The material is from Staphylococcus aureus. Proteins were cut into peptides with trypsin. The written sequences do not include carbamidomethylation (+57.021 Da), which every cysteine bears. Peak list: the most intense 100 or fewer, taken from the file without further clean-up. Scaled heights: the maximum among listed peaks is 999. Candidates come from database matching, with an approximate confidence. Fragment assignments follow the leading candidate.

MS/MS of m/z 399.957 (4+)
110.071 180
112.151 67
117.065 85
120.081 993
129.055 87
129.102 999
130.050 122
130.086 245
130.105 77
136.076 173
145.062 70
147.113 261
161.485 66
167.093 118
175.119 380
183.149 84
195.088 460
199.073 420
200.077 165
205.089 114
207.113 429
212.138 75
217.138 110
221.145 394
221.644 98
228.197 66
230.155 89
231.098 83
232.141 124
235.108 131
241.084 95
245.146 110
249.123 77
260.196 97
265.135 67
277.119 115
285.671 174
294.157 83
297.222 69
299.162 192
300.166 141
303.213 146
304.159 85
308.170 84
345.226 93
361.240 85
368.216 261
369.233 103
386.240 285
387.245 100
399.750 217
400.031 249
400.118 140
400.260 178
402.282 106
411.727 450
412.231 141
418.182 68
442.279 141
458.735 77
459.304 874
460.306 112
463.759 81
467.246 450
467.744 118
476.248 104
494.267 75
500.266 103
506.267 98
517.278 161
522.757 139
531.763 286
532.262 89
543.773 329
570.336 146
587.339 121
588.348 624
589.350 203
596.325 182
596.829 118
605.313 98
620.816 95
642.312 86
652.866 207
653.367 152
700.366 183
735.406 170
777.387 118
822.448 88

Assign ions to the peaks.
y1 = 175.119; y2 = 303.213; y3 = 402.282; y4 = 459.304; y4 2+ = 230.155; y5 = 588.348; y7 = 822.448; y7 2+ = 411.727; y8 2+ = 476.248; b2 = 145.062; b4 = 386.240; b5 = 517.278; y4-NH3 = 442.279; y4-NH3 2+ = 221.644; y5-H2O = 570.336; y5-H2O 2+ = 285.671; y8-H2O 2+ = 467.246; y9-H2O 2+ = 531.763; a2 = 117.065; int(SF-CO) = 207.113; int(SF) = 235.108; int(FE-CO) = 249.123; int(FE) = 277.119; F immonium = 120.081; b4 isotope = 387.245; y7 2+ isotope = 412.231; y4 isotope = 460.306; y8-H2O 2+ isotope = 467.744; y9-H2O 2+ isotope = 532.262; y5 isotope = 589.350

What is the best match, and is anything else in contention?
GSKLMEESFEGVKR
Match probability: 99%